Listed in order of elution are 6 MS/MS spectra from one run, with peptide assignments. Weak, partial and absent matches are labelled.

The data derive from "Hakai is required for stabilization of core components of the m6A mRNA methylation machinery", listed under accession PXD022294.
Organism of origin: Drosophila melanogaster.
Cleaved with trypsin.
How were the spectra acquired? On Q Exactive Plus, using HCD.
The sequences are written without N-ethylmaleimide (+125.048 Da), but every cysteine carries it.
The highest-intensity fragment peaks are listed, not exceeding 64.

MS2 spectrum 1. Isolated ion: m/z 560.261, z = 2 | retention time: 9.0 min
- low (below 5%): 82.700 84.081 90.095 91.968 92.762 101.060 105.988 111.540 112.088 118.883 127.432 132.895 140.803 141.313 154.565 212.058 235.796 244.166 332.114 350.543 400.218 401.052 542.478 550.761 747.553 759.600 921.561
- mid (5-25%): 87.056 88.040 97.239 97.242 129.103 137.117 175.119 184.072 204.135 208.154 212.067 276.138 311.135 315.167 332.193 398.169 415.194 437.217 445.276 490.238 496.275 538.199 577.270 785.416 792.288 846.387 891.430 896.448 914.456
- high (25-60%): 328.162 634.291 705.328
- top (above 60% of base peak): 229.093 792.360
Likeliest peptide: NNVSAGSGGSGGR (prob. 0.98)
Peaks accounted for:
792.360,y10
229.093,b2
634.291,y8
328.162,b3
705.328,y9
891.430,y11
212.067,b2-NH3
490.238,y6
315.167,internal-VSAG
311.135,b3-NH3
87.056,a1
437.217,y11-H2O++
577.270,y7
175.119,y1
415.194,b4
398.169,b4-NH3
112.088,Imm-R-NH3

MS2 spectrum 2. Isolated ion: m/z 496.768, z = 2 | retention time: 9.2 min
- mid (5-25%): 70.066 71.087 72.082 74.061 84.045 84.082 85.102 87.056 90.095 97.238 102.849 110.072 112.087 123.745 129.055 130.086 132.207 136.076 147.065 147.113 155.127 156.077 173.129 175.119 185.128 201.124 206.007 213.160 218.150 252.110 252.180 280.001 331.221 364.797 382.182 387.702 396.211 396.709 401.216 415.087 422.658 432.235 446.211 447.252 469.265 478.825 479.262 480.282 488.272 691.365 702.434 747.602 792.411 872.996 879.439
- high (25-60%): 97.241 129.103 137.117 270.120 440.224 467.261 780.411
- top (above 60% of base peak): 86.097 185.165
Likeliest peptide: LSTTDKEAK (prob. 0.70)
Peaks accounted for:
86.097,Imm-L/I
129.103,y1-H2O
440.224,y8++
792.411,y7
396.709,y7++
201.124,b2
84.082,Imm-K-NH3
218.150,y2
173.129,a2
147.113,y1
74.061,Imm-T
879.439,y8
130.086,y1-NH3
84.045,Imm-E-H2O
691.365,y6
387.702,y7-H2O++

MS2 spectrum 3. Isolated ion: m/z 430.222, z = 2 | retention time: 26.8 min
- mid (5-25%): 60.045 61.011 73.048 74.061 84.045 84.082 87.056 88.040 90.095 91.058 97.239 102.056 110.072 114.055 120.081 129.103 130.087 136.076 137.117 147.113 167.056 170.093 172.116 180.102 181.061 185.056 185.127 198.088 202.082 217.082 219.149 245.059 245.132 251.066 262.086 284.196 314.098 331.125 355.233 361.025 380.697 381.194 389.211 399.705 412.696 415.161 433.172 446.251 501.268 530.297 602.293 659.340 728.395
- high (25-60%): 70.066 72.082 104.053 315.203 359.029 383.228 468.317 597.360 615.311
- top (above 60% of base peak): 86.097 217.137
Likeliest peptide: MLNADPAK (prob. 0.85)
Peaks accounted for:
217.137,a2
86.097,Imm-L/I
104.053,Imm-M
315.203,y3
615.311,y6
70.066,Imm-P
245.132,b2
147.113,y1
728.395,y7
129.103,y1-H2O
88.040,Imm-D
87.056,Imm-N
84.082,Imm-K-NH3
501.268,y5
130.087,y1-NH3

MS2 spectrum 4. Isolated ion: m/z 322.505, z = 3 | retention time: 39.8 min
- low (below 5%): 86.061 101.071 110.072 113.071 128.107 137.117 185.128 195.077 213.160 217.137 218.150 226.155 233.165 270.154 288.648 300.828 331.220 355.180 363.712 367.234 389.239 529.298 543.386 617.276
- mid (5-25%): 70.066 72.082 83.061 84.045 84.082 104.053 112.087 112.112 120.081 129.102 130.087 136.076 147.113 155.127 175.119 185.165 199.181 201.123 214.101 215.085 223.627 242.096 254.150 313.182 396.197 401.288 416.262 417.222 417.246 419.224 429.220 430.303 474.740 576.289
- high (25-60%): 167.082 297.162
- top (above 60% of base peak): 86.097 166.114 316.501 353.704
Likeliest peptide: QMLFDRR (prob. 0.95)
Peaks accounted for:
316.501,precursor-H2O+++
86.097,Imm-L/I
353.704,y5++
166.114,y2++
297.162,y4++
120.081,Imm-F
175.119,y1
419.224,y6++
84.045,Imm-Q-NH3
223.627,y3++
112.087,Imm-R-NH3
104.053,Imm-M
242.096,b2-H2O
429.220,y3-NH3
396.197,b6++
576.289,y4-NH3
101.071,a1
355.180,b3-H2O
617.276,b5-H2O
331.220,y2
288.648,y4-NH3++

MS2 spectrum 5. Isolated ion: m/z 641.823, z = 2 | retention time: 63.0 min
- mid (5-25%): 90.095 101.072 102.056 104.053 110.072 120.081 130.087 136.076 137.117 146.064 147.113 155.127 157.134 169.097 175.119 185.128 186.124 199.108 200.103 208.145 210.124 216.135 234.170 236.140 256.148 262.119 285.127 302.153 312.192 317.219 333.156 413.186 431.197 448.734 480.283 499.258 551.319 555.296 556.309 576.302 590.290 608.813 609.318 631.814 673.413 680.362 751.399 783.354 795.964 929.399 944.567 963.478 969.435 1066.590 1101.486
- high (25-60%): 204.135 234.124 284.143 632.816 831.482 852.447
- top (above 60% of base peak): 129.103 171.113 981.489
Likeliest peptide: no reliable match

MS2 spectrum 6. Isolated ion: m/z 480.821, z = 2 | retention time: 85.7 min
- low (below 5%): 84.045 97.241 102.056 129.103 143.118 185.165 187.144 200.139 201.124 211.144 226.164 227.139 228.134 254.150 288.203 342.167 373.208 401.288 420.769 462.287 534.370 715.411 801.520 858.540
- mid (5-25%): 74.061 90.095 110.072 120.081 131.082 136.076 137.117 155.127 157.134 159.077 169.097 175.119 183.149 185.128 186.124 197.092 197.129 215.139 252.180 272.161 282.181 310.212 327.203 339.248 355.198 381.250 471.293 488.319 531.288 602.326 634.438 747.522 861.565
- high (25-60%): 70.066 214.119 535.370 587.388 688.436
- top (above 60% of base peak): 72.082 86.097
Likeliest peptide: no confident match
Seems to contain ions of: TGLTVSLIR [z=2] - b2 159.077, y1 175.119, b3 272.161, y2 288.203, b4 373.208, y3 401.288, y4 488.319, y5 587.388, y6 688.436, y7 801.520, y8 858.540